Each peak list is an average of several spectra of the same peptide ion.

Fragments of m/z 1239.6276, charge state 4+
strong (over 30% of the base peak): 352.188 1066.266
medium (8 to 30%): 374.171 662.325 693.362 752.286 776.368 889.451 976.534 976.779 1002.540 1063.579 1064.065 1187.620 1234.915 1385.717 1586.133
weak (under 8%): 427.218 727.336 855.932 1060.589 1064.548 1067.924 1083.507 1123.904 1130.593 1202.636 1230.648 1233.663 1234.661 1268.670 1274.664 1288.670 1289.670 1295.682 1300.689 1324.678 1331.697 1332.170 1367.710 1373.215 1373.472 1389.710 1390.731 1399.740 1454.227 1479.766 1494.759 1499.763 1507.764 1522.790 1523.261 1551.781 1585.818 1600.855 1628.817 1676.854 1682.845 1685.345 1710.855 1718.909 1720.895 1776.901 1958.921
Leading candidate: TVPTLDN(deam)WQLDLQGISDKLDGVKVVYVC(cam)SPNNPTGQLINPQDFR, 0.80; alternatively another sequence or form, 0.20
Peak identities: 427.218 is internal PTLD, 662.325 is y5, 693.362 is y12(2+), 776.368 is y6, 855.932 is y15(2+), 889.451 is y7, 1002.540 is y8, 1130.593 is y9, 1187.620 is y10, 1288.670 is y11, 1289.670 is y11 isotope, 1367.710 is y12-H2O, 1385.717 is y12, 1499.763 is y13, 1710.855 is y15, 1776.901 is b32-H2O(2+)

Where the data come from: Species of origin: Escherichia coli. Fragmentation: HCD.